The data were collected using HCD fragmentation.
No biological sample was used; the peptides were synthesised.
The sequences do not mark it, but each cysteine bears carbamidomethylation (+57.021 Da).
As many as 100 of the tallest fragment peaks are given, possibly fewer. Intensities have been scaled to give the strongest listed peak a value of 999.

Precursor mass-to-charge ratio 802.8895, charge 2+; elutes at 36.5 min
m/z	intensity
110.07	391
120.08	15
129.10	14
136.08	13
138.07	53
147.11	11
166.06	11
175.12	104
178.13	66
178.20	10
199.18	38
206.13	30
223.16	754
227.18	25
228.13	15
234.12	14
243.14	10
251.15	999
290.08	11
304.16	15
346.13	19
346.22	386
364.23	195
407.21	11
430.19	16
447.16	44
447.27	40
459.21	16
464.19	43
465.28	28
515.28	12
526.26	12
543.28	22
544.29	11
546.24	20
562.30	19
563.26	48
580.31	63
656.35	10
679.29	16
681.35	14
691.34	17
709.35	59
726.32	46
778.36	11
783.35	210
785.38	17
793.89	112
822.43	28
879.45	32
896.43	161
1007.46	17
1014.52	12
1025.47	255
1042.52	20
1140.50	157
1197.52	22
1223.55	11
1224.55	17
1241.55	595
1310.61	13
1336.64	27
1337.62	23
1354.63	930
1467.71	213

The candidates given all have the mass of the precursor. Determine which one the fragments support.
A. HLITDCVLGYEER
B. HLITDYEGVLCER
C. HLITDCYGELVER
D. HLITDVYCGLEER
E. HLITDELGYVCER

E
Count of matched b and y ions: 11 for A, 12 for B, 11 for C, 11 for D and 20 for E.

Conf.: near certain
Fragment matches:
251.15,b2
1354.63,y11
223.16,a2
1241.55,y10
110.07,Imm-H
346.22,b3-H2O
1025.47,y8
1467.71,y12
783.35,y6
364.23,b3
896.43,y7
1140.50,y9
793.89,p-H2O 2+
175.12,y1
580.31,b5
709.35,b6
563.26,y4
726.32,y5
447.16,y3-NH3
464.19,y3
447.27,b4-H2O
199.18,LI-CO internal
879.45,b8
822.43,b7
465.28,b4
227.18,LI internal
1042.52,b9
546.24,y4-NH3
346.13,TDE internal
562.30,b5-H2O
691.34,b6-H2O
1007.46,y8-H2O
459.21,ITDE internal
304.16,y2
681.35,a6
136.08,Imm-Y
1014.52,a9
1223.55,y10-H2O
290.08,CE internal